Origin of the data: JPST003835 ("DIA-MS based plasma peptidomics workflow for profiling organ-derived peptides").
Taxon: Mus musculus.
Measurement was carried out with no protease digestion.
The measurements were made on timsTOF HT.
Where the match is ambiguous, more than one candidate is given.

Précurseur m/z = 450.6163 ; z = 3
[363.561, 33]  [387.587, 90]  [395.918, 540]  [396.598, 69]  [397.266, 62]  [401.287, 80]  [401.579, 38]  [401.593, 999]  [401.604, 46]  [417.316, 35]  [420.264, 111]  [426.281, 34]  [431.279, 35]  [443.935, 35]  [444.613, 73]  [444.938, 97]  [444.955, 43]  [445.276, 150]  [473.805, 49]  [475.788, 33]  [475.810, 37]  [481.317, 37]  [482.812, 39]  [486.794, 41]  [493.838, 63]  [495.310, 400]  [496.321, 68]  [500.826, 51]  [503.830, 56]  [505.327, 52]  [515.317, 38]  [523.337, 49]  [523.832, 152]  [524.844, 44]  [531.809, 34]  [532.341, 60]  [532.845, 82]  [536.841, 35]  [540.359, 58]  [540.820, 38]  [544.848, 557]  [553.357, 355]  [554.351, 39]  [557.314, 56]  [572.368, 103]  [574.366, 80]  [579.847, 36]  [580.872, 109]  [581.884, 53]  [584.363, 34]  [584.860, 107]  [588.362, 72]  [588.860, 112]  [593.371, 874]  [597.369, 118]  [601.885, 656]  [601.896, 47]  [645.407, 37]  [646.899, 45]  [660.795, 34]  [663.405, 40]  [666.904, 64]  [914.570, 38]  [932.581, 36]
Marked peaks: y3 +LLR (401.29), y6^2 +VHR (397.27), y8^2 +GR (503.83), y9^2 +V (553.36), y10^2 +P (601.89), y10^3 (401.59), b5 (557.31), b10^2 (588.36), y4-NH3 (540.36), y7-NH3 (932.58), y8-NH3^2 (495.31), y9-NH3^2 (544.85), y10-NH3^2 (593.37), b10-NH3^2 (579.85), prec-H2O^3 (444.61), prec-NH3^3 (444.94), prec-NH3^3 M+1 (445.28)
Putative peptide: FPVGRVHRLLR (confident)
PTMs: none; Calculated monoisotopic mass: 1348.8204 Da; Error: +4.9 ppm; Share of listed intensity explained: 59%; Cleavages seen: 6 of 10; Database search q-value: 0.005